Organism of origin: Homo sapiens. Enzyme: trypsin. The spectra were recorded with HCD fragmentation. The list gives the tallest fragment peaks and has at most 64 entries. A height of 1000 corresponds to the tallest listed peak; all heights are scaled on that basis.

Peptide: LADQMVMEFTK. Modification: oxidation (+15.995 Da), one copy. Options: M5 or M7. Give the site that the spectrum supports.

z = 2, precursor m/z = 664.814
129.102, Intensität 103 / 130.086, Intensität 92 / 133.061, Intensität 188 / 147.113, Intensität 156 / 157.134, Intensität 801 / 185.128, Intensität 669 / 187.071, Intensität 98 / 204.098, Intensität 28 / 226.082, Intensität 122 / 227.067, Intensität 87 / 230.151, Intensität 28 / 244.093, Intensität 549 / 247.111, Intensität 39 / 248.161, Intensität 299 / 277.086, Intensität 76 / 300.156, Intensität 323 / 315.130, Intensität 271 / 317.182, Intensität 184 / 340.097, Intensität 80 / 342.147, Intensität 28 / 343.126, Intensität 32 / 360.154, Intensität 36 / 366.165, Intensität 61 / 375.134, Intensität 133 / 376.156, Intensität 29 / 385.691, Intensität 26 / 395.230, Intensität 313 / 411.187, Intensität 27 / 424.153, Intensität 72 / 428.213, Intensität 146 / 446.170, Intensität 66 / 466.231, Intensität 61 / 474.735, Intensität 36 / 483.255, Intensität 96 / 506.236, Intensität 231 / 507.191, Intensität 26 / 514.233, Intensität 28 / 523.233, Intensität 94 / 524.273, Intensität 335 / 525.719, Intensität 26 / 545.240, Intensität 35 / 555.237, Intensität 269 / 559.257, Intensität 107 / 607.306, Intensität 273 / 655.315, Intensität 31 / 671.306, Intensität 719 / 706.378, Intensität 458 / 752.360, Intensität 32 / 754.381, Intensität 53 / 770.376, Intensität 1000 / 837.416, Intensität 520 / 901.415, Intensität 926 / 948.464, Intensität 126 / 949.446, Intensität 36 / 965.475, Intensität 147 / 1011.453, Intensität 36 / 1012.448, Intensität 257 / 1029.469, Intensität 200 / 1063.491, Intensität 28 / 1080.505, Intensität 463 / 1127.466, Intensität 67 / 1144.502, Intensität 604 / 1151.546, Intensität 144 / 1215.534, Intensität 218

Modification site M7, peptide LADQMVM[+15.9949]EFTK. M7, not M5, is consistent with b(5) at 559.257, y(5) at 671.306 and y(6) at 770.376.

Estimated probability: 99%
Peak identities: 770.38 y(6); 901.42 y(7); 157.13 a(2); 671.31 y(5); 185.13 b(2); 1144.50 y(9); 244.09 int(DQ); 837.42 y(7)-CH4SO; 1080.51 y(9)-CH4SO; 706.38 y(6)-CH4SO; 524.27 y(4); 300.16 b(3); 395.23 y(3); 248.16 y(2); 607.31 y(5)-CH4SO; 315.13 int(ADQ); 1012.45 y(8)-NH3; 506.24 y(8)-H2O 2+; 1215.53 y(10); 1029.47 y(8); 147.11 y(1); 965.48 y(8)-CH4SO; 428.21 b(4); 1151.55 y(10)-CH4SO; 375.13 int(DQM); 559.26 b(5); 129.10 y(1)-H2O; 187.07 int(AD); 130.09 y(1)-NH3; 277.09 int(M[+15.9949]E); 424.15 int(M[+15.9949]EF); 1127.47 y(9)-NH3; 446.17 int(ADQM); 247.11 int(VM[+15.9949]); 752.36 y(6)-H2O; 376.16 int(VM[+15.9949]E); 230.15 y(2)-H2O; 411.19 b(4)-NH3; 507.19 int(MVM[+15.9949]E); 385.69 y(6) 2+